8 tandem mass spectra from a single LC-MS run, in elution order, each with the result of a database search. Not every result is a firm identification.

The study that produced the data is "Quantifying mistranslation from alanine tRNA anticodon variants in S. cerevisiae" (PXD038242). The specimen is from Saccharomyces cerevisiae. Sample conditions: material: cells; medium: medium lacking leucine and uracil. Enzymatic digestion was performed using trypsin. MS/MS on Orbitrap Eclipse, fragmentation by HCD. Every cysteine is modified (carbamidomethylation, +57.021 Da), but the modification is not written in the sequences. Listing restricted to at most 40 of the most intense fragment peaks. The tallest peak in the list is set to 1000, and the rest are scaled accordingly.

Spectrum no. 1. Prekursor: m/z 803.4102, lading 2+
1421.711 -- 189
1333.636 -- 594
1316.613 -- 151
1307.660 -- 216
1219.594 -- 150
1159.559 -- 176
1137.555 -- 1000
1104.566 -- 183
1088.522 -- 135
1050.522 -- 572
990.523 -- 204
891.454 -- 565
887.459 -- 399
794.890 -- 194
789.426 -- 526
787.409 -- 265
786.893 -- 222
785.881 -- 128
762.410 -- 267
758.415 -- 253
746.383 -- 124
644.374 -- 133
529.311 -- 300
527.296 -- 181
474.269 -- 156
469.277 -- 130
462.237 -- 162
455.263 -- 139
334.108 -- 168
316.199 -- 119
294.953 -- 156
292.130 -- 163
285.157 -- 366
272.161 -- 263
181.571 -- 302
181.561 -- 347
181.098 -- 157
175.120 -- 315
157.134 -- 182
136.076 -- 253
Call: TK[+42.0106]NDNVESLNSSVR at M+1, probability 0.90
Bonds covered: 7 of 13
What each peak is:
  175.12 y1
  272.16 b2
  762.41 y7
  891.45 y8
  990.52 y9
  1104.57 y10
  1219.59 y11
  1316.61 y12-NH3
  1333.64 y12

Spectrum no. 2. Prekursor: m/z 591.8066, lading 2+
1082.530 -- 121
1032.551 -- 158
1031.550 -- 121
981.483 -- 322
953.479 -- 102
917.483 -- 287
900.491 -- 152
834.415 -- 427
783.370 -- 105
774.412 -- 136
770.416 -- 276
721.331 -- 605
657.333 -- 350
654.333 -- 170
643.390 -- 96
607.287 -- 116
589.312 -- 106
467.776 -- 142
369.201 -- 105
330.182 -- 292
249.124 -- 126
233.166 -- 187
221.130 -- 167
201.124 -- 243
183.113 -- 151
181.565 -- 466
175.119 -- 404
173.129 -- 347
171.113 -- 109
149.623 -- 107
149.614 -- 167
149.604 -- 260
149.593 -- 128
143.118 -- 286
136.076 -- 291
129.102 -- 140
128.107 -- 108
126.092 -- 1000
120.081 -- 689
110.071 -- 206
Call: VTFINK[+42.0106]M[+15.9949]DR at M+1, probability 0.99
Bonds covered: 6 of 8
What each peak is:
  120.08 Imm-F
  126.09 Imm-K(ac)-NH3
  143.12 Imm-K(ac)
  173.13 a2
  175.12 y1
  183.11 b2-H2O
  201.12 b2
  330.18 b3-H2O
  607.29 y4
  657.33 y5-CH4SO
  721.33 y5
  770.42 y6-CH4SO
  834.42 y6
  917.48 y7-CH4SO
  981.48 y7
  1082.53 y8

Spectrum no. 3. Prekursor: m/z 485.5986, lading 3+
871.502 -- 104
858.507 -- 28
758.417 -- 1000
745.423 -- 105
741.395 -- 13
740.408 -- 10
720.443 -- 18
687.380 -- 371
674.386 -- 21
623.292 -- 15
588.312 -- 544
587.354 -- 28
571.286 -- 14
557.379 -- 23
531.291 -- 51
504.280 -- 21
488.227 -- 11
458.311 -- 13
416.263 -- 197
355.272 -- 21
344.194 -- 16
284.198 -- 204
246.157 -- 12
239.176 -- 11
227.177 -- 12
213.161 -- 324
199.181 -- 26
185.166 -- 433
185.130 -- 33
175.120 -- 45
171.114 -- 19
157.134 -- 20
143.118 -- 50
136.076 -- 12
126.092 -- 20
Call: FHDAK[+42.0106]NIEK[+42.0106]LR, probability 0.30; alternatively other, probability 0.70
What each peak is:
  126.09 Imm-K(ac)-NH3
  143.12 Imm-K(ac)
  175.12 y1
  458.31 y3
  587.35 y4
  623.29 b5-H2O

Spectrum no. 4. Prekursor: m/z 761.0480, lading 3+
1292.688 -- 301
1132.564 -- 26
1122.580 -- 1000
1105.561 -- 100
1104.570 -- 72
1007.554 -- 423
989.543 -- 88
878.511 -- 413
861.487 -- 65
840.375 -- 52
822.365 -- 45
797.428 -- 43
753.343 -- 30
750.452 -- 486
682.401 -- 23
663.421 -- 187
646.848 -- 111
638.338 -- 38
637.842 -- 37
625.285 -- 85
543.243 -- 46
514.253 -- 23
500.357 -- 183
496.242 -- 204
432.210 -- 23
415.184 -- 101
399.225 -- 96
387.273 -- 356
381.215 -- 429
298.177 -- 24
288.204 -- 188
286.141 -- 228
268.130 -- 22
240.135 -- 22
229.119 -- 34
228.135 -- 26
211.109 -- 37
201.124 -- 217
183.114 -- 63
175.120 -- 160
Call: DLDK[+42.0106]YDHTINQVDSLHK[+42.0106]R, probability 0.40; alternatively other, probability 0.60
What each peak is:
  175.12 y1
  201.12 a2
  211.11 b2-H2O
  229.12 b2
  496.24 b4-H2O
  514.25 b4
  682.40 y5
  797.43 y6

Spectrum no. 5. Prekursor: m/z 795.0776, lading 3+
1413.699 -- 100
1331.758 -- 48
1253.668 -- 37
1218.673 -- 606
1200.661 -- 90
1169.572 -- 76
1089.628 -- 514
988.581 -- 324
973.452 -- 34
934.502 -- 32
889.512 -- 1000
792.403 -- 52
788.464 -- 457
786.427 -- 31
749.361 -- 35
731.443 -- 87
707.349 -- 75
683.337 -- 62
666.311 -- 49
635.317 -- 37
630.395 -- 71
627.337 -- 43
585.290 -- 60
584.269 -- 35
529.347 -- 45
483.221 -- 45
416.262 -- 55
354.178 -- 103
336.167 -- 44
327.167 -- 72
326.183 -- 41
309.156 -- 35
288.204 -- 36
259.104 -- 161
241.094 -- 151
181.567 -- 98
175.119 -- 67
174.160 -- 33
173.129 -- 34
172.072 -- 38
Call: ASQTEK[+42.0106]LK[+42.0106]PFPVSHNPSFER, probability 0.35; alternatively other, probability 0.65
What each peak is:
  175.12 y1
  309.16 y5-H2O 2+
  585.29 y10 2+
  635.32 y5
  707.35 y12 2+
  749.36 y6
  792.40 y13 2+
  973.45 y8
  1169.57 y10
  1413.70 y12

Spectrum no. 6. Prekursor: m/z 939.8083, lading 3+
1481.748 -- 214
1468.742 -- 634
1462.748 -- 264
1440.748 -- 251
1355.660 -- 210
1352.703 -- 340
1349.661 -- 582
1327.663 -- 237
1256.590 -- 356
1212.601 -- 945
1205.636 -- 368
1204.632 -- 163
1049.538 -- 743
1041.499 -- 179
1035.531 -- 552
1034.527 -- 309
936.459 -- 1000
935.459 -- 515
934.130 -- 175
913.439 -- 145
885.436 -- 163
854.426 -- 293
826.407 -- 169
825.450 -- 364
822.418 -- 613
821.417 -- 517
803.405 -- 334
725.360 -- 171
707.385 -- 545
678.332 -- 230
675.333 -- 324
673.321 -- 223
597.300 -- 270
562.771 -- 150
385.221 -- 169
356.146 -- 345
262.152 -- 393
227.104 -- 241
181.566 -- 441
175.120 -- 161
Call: [+42.0106]-SVRPDQTSQTNVLHYLNDGQVTFR, probability 0.75; alternatively other, probability 0.25
What each peak is:
  175.12 y1
  385.22 b3
  562.77 b10-H2O 2+
  597.30 b5
  675.33 y11 2+
  678.33 b12 2+
  707.39 y6
  725.36 b6
  803.41 b14 2+
  822.42 y7
  826.41 b7
  913.44 b8
  934.13 precursor-NH3 3+
  936.46 y8
  1041.50 b9
  1049.54 y9
  1212.60 y10
  1256.59 b11
  1327.66 a12
  1349.66 y11
  1355.66 b12
  1440.75 a13
  1462.75 y12
  1468.74 b13

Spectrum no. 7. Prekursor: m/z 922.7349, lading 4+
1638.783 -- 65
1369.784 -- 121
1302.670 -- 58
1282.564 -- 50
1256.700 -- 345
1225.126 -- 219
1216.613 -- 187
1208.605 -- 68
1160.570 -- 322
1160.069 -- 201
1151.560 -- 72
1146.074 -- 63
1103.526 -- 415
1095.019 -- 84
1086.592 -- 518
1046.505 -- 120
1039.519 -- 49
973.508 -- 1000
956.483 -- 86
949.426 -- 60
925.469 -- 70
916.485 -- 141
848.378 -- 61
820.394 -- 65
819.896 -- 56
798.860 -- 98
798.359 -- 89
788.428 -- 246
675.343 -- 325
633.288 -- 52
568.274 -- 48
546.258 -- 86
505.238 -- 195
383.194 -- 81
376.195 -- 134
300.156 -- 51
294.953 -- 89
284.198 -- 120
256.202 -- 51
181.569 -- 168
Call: unknown

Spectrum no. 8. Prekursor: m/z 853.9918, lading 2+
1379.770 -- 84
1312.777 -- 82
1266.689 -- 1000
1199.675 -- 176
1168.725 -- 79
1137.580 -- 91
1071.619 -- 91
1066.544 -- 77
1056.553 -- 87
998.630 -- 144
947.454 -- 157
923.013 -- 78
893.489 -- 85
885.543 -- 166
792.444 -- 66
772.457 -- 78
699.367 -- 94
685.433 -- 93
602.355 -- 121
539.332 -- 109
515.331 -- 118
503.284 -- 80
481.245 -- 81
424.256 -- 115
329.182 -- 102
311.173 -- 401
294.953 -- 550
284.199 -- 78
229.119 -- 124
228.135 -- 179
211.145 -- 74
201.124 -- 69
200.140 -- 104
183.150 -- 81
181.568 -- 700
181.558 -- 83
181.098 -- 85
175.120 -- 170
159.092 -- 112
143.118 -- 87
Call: VEFYK[+42.0106]LLK[+42.0106]VINEK, probability 0.40; alternatively other, probability 0.60
What each peak is:
  143.12 Imm-K(ac)
  201.12 a2
  229.12 b2
  503.28 y4
  602.36 y5
  772.46 y6
  885.54 y7
  998.63 y8
  1168.73 y9